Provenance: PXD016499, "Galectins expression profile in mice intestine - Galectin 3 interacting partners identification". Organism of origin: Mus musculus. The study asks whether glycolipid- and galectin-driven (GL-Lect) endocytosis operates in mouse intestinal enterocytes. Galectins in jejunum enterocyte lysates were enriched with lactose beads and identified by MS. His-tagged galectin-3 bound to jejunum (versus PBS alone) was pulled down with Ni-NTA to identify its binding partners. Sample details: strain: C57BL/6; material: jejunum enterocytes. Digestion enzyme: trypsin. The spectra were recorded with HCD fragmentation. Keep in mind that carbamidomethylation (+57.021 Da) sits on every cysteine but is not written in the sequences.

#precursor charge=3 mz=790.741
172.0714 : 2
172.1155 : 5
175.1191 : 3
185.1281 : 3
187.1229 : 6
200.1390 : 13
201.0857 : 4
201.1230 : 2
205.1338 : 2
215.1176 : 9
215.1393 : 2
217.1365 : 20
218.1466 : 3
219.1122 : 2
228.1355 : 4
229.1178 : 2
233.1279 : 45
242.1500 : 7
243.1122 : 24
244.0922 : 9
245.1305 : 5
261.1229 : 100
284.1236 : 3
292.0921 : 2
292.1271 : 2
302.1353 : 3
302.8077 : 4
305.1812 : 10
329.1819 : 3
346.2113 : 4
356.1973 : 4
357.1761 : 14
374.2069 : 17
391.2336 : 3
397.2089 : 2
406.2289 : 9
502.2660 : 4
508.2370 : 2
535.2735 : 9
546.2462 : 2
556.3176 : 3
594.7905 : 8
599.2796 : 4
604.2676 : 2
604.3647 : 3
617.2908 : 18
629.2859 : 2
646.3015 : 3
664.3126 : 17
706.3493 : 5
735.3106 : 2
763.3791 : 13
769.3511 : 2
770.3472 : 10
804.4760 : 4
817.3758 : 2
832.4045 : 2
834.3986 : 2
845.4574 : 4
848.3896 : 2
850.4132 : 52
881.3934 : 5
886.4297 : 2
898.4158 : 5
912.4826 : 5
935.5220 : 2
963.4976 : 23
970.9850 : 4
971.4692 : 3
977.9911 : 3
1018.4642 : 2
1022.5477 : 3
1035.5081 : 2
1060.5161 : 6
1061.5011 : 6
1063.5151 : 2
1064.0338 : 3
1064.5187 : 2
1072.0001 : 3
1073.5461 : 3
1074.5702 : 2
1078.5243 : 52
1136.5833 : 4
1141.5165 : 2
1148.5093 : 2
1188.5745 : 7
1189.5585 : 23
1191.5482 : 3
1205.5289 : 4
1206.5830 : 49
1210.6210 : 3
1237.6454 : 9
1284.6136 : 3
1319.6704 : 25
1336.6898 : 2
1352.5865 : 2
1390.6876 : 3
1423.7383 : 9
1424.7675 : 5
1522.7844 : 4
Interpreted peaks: 217.1365 = a2, 245.1305 = b2, 604.3647 = y5, 735.3106 = b7, 804.4760 = y7, 848.3896 = b8, 935.5220 = y8, 1022.5477 = y9, 1136.5833 = y10, 1237.6454 = y11, 1319.6704 = y12-NH3, 1336.6898 = y12, 1423.7383 = y13, 1522.7844 = y14
Assignment: MLGGNDFLVSVTNSMTVSELKK (90%)
Modified residues: none; Elemental formula: C102H172N26O34S2; Backbone bonds with an ion: 11 of 21; Species: Mus musculus; Order not shown by the fragments: M1-L2, G3-F7, T16-V17, S18-K22
Further peaks fit a co-eluting peptide: NISANEFLEFGSYQGNM(+15.99)FGTK, charge 3, m/z 790.70; its peaks: 305.1812 = y3, 599.2796 = y5, 629.2859 = b6, 770.3472 = y7, 1352.5865 = y12